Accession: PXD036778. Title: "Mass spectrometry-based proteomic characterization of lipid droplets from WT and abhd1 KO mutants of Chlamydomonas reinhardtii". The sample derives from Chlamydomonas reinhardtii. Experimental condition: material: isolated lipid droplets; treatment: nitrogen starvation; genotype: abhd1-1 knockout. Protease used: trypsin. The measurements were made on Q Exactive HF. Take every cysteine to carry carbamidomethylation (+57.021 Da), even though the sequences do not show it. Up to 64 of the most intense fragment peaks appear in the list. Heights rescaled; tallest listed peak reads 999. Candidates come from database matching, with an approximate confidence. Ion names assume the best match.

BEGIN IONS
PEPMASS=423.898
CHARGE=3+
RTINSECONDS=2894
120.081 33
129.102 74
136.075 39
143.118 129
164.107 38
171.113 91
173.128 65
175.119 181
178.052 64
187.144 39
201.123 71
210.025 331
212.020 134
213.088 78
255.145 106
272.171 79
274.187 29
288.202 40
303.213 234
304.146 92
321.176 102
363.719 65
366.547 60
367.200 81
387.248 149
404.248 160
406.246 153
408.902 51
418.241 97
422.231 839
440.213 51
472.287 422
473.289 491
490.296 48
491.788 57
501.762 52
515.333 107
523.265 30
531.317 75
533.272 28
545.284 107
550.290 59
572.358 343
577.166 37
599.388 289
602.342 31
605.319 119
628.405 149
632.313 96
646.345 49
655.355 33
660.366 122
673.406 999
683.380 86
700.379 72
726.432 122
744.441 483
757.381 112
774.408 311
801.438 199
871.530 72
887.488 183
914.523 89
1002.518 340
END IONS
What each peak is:
* 175.12 = y1 +R
* 303.21 = y2 +K
* 418.24 = y3 +D
* 531.32 = y4 +L
* 660.37 = y5 +E
* 774.41 = y6 +N
* 887.49 = y7 +L
* 1002.52 = y8 +D
* 501.76 = y8^2
* 550.29 = y9^2 +P
* 171.11 = b2 +VA
* 757.38 = y6-NH3
* 143.12 = a2
* 440.21 = int(PDLN)
Interpretation: VAPDLNELDKR [secure]
Modifications: none
Cleavages seen: 9 of 10
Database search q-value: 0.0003
Source protein: Dihydroorotate dehydrogenase (quinone), mitochondrial (CHLRE_03g199423v5, A0A2K3DZJ5)
Species: Chlamydomonas reinhardtii
Measured neutral mass: 1268.672 Da